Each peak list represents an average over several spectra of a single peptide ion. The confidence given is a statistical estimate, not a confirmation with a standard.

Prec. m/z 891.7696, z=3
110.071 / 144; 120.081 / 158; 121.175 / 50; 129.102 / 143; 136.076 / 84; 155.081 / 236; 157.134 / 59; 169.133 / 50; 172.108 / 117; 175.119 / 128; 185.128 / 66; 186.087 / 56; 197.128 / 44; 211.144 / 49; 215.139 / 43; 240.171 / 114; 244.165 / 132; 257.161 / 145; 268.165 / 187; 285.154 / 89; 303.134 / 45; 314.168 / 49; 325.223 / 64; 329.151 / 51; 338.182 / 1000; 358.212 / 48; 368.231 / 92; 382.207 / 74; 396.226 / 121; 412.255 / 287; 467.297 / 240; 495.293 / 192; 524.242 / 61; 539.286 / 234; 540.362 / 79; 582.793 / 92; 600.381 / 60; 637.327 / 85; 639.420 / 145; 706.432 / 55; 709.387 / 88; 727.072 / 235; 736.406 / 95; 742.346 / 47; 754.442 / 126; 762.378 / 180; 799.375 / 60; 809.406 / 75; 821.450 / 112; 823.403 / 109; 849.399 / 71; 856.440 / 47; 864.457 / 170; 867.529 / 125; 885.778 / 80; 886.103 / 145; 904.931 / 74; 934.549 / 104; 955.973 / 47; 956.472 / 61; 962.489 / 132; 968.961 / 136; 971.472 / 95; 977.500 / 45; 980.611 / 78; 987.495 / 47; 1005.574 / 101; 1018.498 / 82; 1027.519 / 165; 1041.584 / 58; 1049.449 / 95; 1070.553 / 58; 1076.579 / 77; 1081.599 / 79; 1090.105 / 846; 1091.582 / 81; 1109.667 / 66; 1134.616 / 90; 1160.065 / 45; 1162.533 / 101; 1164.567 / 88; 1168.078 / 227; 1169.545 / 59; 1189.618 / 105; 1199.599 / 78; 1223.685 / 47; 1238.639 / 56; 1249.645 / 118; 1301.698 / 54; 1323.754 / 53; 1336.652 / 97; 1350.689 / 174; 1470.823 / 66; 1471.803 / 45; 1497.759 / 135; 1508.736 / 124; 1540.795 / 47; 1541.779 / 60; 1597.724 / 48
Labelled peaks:
| m/z | ion |
|---|---|
| 175.119 | y1 +R |
| 338.182 | y2 +Y |
| 524.242 | y4 +AD |
| 637.327 | y5 +L |
| 736.406 | y6 +V |
| 864.457 | y7 +Q |
| 1027.519 | y8 +Y |
| 1164.567 | y9 +H |
| 582.793 | y9^2+ |
| 1336.652 | y11 +GD |
| 956.472 | y16^2+ |
| 762.378 | b6 |
| 849.399 | b7 +S |
| 962.489 | b8 +L |
| 1189.618 | b10 +IN |
| 1160.065 | b20-NH3^2+ |
| 885.778 | parent-H2O^3+ |
| 886.103 | parent-NH3^3+ |
| 412.255 | internal QVLA |
| 110.071 | immonium H |
| 120.081 | immonium F |
| 136.076 | immonium Y |
Possible sequences:
1) YRDLVDSLINF(deam)GDHYQVLADYR (confidence 99%)
Theoretical neutral mass: 2672.2871 Da; Share of listed intensity explained: 31%; Bonds covered: 13 of 21; Protein: Glycogen phosphorylase (glgP, P0AC86)

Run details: Sample origin: Escherichia coli. Fragment ions were generated by HCD.